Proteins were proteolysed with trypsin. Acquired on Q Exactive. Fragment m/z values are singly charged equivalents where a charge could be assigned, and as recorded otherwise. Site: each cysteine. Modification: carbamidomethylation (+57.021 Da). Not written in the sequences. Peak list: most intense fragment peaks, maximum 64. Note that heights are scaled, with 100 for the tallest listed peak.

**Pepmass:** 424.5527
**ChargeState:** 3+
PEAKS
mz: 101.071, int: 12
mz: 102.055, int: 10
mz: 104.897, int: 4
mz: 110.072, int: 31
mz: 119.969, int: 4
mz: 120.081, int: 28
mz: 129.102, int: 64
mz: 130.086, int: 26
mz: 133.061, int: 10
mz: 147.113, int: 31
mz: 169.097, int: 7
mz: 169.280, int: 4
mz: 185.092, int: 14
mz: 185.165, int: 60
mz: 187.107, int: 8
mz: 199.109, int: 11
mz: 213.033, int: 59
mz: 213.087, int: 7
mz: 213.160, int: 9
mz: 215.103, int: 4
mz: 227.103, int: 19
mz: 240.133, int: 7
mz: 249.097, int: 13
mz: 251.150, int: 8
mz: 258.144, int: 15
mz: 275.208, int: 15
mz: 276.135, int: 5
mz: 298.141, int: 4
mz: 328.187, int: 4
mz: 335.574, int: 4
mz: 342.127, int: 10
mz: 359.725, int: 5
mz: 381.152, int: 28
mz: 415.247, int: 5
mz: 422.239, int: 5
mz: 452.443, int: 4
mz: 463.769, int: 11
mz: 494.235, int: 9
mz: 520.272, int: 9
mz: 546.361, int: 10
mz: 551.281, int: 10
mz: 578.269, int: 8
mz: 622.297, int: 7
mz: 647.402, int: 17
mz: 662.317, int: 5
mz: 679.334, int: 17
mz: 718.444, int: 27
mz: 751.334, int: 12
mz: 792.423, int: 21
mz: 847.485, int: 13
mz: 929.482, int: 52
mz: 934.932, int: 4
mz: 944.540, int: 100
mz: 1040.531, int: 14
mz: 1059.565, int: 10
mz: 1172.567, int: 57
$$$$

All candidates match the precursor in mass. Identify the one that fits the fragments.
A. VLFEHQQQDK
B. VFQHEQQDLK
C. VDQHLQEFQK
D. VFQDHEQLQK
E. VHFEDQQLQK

The answer is C.

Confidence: 0.99
Identified fragments: y1-H2O (129.10), y9 (1172.57), y7 (929.48), y1 (147.11), imm(H) (110.07), internal DQH (381.15), imm(F) (120.08), y1-NH3 (130.09), y6 (792.42), y5 (679.33), y2-NH3 (258.14), imm(Q) (101.07), imm(E) (102.06), y4 (551.28), y8-H2O^2 (520.27), internal DQHL (494.24), a2 (187.11), y9-NH3^2 (578.27), y5-NH3 (662.32), y3 (422.24), b2 (215.10)